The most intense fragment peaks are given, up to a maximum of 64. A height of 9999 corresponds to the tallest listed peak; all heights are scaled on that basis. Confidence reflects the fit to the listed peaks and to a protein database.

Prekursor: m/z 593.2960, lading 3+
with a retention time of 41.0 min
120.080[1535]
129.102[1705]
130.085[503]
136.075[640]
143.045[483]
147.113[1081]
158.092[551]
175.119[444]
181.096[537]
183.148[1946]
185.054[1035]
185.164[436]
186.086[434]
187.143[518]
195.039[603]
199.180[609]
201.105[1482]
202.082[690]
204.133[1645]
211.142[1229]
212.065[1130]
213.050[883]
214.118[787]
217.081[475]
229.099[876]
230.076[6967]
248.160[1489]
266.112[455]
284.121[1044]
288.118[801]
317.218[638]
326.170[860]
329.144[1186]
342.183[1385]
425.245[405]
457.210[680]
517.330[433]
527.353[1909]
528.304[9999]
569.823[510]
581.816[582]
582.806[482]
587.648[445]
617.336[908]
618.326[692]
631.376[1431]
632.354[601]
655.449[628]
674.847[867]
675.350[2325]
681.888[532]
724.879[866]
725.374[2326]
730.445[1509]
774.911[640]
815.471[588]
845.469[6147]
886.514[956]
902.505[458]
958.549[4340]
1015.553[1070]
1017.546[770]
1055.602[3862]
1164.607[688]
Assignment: not identified

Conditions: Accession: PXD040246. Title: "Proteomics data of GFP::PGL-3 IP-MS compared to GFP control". The biological material was derived from Caenorhabditis elegans. Recorded for this sample: material: embryos; treatment: heat stress (26 °C); extract: GFP-Trap immunoprecipitation. Protease for the digest: trypsin. Spectra were recorded on Orbitrap Exploris 480 using HCD fragmentation.